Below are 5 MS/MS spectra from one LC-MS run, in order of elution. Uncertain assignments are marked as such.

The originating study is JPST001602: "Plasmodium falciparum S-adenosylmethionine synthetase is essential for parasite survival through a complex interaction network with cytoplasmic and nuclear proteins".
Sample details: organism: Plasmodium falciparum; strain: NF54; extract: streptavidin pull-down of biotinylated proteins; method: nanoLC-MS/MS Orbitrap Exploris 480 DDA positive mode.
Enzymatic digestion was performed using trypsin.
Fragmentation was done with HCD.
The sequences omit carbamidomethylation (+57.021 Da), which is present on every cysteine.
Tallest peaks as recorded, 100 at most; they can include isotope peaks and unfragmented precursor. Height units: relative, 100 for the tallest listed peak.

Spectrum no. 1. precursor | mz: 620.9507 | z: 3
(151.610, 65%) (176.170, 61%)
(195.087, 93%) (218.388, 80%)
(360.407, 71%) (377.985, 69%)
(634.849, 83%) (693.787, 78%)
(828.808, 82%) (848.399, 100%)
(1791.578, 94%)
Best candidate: GHDNAFNKEEQDVTEK
Probability: 0.60
Precursor neutral mass: 1859.830 Da
Peaks accounted for: b2 at 195.09 | y7 at 848.40

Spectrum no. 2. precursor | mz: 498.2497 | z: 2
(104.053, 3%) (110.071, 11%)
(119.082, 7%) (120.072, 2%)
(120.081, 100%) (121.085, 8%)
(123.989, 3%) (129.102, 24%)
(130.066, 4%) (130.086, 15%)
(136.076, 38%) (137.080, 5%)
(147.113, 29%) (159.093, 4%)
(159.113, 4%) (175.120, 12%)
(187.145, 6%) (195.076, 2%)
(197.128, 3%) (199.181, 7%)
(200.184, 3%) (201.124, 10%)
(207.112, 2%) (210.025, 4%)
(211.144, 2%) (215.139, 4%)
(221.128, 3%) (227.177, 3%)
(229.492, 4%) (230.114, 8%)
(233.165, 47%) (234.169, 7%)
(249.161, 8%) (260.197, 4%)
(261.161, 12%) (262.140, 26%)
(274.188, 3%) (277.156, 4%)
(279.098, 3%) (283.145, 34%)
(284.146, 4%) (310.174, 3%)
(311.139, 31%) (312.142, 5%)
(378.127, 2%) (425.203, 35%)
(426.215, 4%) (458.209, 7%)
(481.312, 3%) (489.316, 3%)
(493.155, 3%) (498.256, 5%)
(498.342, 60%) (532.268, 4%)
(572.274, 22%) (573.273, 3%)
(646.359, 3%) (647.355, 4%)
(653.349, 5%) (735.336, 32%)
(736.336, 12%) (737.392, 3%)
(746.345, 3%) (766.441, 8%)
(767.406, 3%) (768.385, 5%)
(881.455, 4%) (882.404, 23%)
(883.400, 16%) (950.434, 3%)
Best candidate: IFYFYDK
Probability: 0.98
Calculated mass: 994.4800 Da
Precursor neutral mass: 994.485 Da
Peaks accounted for: imm F at 120.08 | imm F isotope at 121.09 | y1-H2O at 129.10 | y1-NH3 at 130.09 | imm Y at 136.08 | imm Y isotope at 137.08 | y1 at 147.11 | a2 at 233.17 | a2 isotope at 234.17 | b2 at 261.16 | y2 at 262.14 | internal-YD at 279.10 | internal-FY-CO at 283.15 | internal-FY-CO isotope at 284.15 | internal-FY at 311.14 | internal-FY isotope at 312.14 | y3 at 425.20 | internal-FYF at 458.21 | y4 at 572.27 | y4 isotope at 573.27 | y5 at 735.34 | y5 isotope at 736.34 | y6 at 882.40 | y6 isotope at 883.40

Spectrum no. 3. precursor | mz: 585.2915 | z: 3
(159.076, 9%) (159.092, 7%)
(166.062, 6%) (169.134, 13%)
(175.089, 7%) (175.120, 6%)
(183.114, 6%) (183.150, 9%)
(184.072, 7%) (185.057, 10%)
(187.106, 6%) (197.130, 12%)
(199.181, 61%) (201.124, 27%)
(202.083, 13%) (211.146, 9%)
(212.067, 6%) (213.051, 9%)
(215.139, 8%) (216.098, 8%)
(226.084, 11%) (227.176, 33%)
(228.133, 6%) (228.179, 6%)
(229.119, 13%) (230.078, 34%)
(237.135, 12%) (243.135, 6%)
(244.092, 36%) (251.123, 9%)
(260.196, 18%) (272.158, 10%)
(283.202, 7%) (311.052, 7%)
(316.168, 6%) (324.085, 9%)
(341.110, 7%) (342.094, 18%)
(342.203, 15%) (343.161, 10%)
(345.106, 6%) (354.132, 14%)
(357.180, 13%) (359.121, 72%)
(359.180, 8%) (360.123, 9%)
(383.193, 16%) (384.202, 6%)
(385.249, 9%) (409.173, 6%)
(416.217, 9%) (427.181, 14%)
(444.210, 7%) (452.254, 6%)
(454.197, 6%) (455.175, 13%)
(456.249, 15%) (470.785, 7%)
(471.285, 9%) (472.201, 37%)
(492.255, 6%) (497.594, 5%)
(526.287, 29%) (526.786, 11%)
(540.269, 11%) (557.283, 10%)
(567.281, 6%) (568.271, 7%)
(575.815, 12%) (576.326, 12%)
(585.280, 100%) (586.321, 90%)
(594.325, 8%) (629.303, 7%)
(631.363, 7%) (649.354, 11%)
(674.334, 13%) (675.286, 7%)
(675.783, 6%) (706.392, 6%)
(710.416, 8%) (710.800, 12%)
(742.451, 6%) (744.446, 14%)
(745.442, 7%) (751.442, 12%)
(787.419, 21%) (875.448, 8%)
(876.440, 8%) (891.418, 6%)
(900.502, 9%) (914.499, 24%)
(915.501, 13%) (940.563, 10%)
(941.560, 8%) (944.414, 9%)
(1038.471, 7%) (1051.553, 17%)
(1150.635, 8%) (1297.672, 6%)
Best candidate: unidentified
Precursor neutral mass: 1752.853 Da

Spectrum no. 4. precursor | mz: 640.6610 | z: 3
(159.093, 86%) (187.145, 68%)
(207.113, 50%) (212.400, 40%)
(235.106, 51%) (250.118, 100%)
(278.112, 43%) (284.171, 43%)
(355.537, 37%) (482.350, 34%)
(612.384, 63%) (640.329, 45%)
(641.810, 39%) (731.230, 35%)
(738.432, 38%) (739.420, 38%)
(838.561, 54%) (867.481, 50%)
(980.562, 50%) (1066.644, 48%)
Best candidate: NYSFLWELENNILHK
Probability: 0.90
Calculated mass: 1918.9577 Da
Precursor neutral mass: 1918.961 Da
Peaks accounted for: imm W at 159.09 | a2 at 250.12 | b2 at 278.11 | y2 at 284.17 | y6 at 738.43 | y7 at 867.48 | y8 at 980.56

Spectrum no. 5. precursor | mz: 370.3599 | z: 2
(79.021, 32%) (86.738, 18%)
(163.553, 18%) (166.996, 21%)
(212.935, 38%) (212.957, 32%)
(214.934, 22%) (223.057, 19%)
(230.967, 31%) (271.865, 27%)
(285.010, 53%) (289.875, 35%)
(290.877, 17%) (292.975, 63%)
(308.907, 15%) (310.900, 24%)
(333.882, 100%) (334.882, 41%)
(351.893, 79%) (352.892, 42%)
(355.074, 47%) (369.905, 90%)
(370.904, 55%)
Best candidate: unknown
Precursor neutral mass: 738.705 Da